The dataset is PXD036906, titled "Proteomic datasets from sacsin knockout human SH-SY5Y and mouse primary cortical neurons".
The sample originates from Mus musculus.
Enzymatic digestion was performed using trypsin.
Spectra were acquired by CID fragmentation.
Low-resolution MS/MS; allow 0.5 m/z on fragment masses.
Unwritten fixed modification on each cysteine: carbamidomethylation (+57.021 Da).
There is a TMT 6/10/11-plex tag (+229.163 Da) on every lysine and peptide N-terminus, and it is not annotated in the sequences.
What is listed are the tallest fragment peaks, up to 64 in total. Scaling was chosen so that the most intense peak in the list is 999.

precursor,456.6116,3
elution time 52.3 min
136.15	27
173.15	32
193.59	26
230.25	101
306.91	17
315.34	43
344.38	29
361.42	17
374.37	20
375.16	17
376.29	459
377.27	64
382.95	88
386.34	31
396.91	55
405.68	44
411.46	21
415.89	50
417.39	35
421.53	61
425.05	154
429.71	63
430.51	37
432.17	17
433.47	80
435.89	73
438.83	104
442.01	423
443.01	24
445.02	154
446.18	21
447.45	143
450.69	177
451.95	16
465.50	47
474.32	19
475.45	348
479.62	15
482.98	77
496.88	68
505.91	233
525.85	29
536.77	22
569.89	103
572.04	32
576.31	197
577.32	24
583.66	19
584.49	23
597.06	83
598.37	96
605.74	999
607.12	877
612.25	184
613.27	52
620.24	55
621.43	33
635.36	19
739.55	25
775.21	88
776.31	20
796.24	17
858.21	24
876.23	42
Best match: RWGYTVK
Certainty: very high, 99%
Molecular formula: C59[13C]8H104N14[15N]2O14
Theoretical neutral mass: 1366.8127 Da
Error: +0.2 ppm
Explained intensity: 29%
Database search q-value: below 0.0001
Source protein: Ornithine aminotransferase, mitochondrial (Oat, P29758)
Protein positions: 155-161
Observed mass: 1366.813 Da
Order taken from the database: W2-G3
Fragment matches: Y immonium = 136.15, b3^2 = 315.34, y1 = 376.29, y1 isotope = 377.27, b1 = 386.34, b4^2 = 396.91, b5^2 = 447.45, p-H2O^3 = 450.69, y2 = 475.45, b6^2 = 496.88, y3 = 576.31, y3 isotope = 577.32, b3-NH3 = 612.25, b3-NH3 isotope = 613.27, y4 = 739.55